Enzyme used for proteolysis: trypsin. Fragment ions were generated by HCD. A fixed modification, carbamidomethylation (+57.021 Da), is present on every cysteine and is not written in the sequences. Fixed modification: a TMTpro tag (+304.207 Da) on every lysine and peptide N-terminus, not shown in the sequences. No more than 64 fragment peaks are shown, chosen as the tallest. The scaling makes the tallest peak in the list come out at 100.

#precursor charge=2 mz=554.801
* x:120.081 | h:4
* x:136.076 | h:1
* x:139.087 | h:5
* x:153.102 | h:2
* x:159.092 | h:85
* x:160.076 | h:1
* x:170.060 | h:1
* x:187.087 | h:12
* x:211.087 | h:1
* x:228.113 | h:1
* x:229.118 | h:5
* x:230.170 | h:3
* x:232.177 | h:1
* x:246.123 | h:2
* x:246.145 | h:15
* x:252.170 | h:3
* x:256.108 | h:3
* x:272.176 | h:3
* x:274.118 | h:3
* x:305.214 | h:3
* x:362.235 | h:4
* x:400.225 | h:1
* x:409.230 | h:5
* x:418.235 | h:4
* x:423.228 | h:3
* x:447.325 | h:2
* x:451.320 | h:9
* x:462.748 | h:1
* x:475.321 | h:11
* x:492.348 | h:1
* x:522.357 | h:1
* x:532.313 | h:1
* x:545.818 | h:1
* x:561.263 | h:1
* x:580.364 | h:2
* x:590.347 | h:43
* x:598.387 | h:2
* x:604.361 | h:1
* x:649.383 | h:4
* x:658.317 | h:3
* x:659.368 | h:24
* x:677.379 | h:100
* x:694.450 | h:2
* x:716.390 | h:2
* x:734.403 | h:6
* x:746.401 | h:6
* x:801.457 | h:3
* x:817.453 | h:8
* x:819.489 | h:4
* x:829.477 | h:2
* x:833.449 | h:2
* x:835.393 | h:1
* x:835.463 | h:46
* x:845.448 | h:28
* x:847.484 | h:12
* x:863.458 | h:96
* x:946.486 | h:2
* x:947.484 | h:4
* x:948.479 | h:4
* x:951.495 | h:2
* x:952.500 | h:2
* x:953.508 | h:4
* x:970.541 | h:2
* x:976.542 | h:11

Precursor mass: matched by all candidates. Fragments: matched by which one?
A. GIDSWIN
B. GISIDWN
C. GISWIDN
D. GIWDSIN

A, i.e. GIDSWIN. Match counts for b and y ions: 7 for A, 3 for B, 3 for C and 5 for D.

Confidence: 0.98
Labelled peaks:
m/z 246.145: y2
m/z 362.235: b1
m/z 475.321: b2
m/z 590.347: b3
m/z 677.379: b4
m/z 863.458: b5
m/z 976.542: b6
m/z 229.118: y2-NH3
m/z 659.368: b4-H2O
m/z 845.448: b5-H2O
m/z 447.325: a2
m/z 649.383: a4
m/z 835.463: a5
m/z 246.123: internal SW-CO
m/z 256.108: internal SW-H2O
m/z 274.118: internal SW
m/z 159.092: imm W
m/z 305.214: intact tag